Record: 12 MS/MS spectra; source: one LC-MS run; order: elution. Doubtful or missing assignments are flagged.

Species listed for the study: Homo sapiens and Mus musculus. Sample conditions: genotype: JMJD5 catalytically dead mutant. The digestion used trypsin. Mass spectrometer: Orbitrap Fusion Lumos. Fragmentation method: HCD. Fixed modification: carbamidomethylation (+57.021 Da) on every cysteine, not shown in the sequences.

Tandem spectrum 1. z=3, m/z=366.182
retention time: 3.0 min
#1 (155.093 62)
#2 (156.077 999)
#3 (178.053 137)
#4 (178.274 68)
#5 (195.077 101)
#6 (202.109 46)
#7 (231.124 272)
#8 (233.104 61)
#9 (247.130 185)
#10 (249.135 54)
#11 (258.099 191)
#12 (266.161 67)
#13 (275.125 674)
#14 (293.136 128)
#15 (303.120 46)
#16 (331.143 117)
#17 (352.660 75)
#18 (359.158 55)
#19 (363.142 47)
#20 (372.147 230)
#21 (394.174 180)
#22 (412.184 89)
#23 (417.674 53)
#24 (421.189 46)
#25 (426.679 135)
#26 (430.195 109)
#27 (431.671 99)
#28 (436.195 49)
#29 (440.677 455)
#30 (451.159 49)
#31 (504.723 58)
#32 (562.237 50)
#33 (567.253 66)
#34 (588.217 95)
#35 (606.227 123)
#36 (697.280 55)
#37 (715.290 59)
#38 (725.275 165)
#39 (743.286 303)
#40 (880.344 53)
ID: LAAHHHHHH
Conf.: near certain
Fragment ions:
156.077 → y1
275.125 → y2-H2O
293.136 → y2
430.195 → y3
412.184 → y3-H2O
352.660 → y5^2
567.253 → y4
421.189 → y6^2

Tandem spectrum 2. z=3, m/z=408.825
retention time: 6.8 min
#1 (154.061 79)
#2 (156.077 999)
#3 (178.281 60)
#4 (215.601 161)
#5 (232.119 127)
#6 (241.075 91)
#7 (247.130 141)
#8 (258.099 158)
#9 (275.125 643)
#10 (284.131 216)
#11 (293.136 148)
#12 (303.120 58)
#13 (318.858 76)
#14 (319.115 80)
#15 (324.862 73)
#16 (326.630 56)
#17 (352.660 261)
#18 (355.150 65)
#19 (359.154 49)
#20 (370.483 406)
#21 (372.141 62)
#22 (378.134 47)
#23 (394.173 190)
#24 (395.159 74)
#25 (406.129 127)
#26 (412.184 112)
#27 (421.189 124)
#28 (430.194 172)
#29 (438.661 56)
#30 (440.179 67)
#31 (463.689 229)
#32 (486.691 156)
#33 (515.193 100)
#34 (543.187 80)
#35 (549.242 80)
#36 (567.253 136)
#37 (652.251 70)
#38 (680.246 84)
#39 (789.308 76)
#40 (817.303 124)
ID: no peptide assigned

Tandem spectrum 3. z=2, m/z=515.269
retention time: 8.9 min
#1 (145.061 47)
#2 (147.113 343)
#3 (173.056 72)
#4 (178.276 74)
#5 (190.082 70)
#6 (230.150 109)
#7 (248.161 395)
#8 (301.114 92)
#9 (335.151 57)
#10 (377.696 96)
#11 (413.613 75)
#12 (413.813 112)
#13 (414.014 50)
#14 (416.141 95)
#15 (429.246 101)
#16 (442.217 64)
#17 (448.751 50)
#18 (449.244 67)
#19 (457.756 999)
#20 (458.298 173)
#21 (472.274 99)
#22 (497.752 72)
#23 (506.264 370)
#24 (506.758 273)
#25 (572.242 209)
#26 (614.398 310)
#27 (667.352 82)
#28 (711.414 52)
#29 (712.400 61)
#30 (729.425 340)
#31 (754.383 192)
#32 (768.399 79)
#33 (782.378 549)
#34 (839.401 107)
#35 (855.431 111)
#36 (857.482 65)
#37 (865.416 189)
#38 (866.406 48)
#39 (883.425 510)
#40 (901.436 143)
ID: DGQDRPLTK
Conf.: near certain
Fragment ions:
457.756 → y8^2
782.378 → b7
883.425 → b8
248.161 → y2
506.264 → precursor-H2O^2
147.113 → y1
729.425 → y6
614.398 → y5
506.758 → precursor-NH3^2
572.242 → b5
754.383 → a7
865.416 → b8-H2O
458.298 → y4
855.431 → a8
230.150 → y2-H2O
429.246 → y7^2
416.141 → b4
301.114 → b3
173.056 → b2
449.244 → y8-NH3^2
857.482 → y7
442.217 → b8^2
712.400 → y6-NH3
335.151 → b6^2
711.414 → y6-H2O
448.751 → y8-H2O^2
866.406 → b8-NH3
145.061 → a2

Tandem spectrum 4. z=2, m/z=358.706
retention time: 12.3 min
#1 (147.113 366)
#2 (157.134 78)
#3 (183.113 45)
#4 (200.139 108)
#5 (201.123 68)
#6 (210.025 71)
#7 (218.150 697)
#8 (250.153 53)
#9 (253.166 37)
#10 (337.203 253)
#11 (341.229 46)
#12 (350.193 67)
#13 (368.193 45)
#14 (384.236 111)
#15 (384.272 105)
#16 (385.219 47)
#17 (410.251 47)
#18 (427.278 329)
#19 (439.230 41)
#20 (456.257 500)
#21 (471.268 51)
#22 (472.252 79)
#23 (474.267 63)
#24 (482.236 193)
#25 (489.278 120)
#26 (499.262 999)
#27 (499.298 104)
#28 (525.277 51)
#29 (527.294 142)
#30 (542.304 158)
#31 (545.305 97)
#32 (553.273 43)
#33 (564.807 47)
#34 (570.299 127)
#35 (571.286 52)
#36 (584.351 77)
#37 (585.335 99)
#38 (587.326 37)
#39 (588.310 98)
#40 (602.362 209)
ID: KAGAGNAK
Conf.: likely
Fragment ions:
499.262 → b6
218.150 → y2
147.113 → y1
482.236 → b6-NH3
542.304 → a7
570.299 → b7
200.139 → b2
588.310 → y7
201.123 → y2-NH3
350.193 → precursor-NH3^2
571.286 → y7-NH3
471.268 → a6
385.219 → b5
183.113 → b2-NH3
368.193 → b5-NH3
553.273 → b7-NH3

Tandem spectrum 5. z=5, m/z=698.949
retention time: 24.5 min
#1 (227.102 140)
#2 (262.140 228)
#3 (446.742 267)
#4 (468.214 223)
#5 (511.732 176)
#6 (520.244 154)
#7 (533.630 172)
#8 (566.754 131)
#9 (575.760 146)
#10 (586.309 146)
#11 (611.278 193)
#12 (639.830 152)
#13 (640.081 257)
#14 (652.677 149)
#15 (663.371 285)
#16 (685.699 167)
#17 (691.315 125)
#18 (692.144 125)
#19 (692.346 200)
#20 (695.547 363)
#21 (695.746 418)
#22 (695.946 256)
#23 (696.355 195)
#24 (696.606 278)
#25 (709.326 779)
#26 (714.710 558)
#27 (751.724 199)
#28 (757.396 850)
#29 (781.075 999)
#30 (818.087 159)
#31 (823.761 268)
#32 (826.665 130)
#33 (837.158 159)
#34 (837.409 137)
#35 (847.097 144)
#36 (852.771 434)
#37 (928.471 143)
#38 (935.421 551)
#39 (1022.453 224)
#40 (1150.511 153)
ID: TSNRYSPESQAQSVHHQRPGSRVSPENLVDK
Conf.: very likely
Fragment ions:
781.075 → y21^3
757.396 → y20^3
709.326 → b6
714.710 → y19^3
935.421 → b8
852.771 → y23^3
695.746 → precursor-NH3^5+i
695.547 → precursor-NH3^5
823.761 → y22^3
695.946 → precursor-NH3^5+2i
262.140 → y2
1022.453 → b9
468.214 → b8^2
611.278 → b11^2
511.732 → b9^2
685.699 → y18^3
1150.511 → b10
652.677 → y17^3
575.760 → b10^2
227.102 → PE internal
566.754 → b10-H2O^2
691.315 → b6-H2O

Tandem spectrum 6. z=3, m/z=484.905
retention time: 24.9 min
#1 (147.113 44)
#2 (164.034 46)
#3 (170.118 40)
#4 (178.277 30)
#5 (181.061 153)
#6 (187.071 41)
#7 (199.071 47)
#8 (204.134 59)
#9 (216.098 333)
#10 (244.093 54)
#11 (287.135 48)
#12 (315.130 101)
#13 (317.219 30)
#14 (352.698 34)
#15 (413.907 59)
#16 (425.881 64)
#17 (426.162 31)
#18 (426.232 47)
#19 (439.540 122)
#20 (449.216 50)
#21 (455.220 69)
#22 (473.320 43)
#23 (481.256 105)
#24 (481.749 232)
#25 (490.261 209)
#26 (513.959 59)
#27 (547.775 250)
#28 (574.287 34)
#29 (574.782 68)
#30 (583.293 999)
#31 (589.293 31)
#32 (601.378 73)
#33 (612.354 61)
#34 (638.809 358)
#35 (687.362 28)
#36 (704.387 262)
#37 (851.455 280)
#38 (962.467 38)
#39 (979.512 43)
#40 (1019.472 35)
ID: none found

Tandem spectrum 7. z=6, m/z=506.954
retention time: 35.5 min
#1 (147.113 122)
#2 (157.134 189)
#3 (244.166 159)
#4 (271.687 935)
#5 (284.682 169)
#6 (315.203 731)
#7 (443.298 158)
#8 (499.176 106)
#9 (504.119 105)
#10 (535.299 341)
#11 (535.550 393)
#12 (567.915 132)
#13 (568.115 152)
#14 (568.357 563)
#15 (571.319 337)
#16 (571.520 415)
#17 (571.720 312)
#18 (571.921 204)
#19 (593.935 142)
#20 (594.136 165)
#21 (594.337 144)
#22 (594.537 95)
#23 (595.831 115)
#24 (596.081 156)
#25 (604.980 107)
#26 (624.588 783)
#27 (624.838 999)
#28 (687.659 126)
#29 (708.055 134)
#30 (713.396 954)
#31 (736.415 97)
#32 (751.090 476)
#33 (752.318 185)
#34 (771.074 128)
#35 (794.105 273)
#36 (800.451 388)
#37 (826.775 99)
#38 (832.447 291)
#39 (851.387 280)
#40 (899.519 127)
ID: no confident match

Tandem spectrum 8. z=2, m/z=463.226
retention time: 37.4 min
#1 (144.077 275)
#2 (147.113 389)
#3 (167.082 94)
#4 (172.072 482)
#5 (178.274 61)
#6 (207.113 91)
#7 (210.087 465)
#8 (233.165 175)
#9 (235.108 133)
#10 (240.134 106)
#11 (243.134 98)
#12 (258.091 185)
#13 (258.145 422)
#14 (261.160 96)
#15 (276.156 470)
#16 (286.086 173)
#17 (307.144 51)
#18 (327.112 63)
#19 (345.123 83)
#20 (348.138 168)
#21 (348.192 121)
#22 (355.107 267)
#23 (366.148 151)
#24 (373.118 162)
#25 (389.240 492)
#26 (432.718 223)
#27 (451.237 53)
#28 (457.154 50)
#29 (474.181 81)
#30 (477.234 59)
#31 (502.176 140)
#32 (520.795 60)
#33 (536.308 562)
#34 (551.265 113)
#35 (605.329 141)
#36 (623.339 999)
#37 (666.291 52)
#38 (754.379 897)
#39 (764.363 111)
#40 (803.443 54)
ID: no peptide assigned

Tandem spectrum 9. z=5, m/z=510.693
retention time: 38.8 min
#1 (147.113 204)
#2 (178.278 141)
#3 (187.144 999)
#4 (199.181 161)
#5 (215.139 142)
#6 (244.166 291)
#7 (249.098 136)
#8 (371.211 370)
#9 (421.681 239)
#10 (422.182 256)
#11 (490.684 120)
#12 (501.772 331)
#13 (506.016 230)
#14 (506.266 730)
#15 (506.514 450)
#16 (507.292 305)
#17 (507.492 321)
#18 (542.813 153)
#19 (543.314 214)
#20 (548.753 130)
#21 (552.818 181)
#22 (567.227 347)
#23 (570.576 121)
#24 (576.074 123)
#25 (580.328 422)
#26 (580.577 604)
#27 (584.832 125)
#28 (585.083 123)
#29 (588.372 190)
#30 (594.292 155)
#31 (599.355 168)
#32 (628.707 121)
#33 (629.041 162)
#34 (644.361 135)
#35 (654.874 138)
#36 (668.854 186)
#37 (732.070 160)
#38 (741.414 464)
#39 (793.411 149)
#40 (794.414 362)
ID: TLQHWPHIIRIGDLKPTGEIPK
Conf.: very likely
Fragment ions:
187.144 → a2
741.414 → y7
371.211 → y7^2
507.492 → precursor-NH3^5+i
507.292 → precursor-NH3^5
244.166 → y2
543.314 → y5
147.113 → y1
629.041 → y17^3+i
215.139 → b2
644.361 → y6
628.707 → y17^3

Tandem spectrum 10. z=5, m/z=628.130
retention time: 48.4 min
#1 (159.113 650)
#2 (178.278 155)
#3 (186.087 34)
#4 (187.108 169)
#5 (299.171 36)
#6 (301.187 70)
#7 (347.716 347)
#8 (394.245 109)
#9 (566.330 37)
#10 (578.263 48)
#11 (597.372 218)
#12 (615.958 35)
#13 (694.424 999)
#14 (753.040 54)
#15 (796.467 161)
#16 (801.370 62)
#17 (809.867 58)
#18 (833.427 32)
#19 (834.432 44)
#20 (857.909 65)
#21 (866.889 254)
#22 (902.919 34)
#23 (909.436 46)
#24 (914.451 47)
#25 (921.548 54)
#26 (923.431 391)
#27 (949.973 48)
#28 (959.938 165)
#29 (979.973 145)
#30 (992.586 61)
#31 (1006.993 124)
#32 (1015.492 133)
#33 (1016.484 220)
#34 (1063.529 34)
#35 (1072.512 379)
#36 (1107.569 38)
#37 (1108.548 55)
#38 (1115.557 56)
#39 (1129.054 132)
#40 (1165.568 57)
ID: SVMSGDQLREDRMALDNLLANLPPAKPGK
Conf.: very likely
Fragment ions:
694.424 → y7
159.113 → a2
347.716 → y7^2
1016.484 → b18^2
597.372 → y6
187.108 → b2
959.938 → b17^2
394.245 → PPAK internal
301.187 → y3
992.586 → y10
1165.568 → b21^2
1108.548 → b20^2
921.548 → y9
299.171 → LAN internal
186.087 → AN internal
902.919 → b16^2

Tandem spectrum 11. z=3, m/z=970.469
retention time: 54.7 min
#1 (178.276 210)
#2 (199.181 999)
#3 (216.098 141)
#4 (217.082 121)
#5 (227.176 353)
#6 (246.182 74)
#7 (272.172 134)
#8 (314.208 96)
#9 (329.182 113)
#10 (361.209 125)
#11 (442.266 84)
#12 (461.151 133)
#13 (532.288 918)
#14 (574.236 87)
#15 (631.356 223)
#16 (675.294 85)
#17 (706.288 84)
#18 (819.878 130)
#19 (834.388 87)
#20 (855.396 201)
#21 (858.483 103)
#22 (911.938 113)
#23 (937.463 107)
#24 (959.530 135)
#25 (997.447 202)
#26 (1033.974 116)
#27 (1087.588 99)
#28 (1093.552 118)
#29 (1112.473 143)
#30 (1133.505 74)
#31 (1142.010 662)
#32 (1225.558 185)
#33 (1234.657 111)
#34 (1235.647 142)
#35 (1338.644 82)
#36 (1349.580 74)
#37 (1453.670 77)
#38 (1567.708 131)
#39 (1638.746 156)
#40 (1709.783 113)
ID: none found
Several fragments fit a peptide of similar m/z: LISQIVSSITASLRFDGALNVDLTEFQTNLVPYPR (4+), giving b2 227.176, y2 272.172, b3 314.208, b4 442.266, y4 532.288, y5 631.356, y7 858.483, y8 959.530, y9 1087.588, y10 1234.657

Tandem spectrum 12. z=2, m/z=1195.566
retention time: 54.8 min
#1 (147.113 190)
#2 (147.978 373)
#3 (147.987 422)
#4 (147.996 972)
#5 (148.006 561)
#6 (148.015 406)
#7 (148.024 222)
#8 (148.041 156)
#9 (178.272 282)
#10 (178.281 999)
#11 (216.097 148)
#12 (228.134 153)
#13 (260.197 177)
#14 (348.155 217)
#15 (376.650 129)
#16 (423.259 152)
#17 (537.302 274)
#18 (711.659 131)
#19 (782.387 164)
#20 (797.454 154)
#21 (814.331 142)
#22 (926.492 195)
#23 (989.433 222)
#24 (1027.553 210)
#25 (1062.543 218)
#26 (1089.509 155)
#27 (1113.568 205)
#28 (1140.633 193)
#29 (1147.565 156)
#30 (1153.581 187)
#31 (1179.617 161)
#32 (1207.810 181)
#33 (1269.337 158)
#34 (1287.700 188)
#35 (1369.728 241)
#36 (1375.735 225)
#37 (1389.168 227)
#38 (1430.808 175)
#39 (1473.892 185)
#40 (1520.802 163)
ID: not identified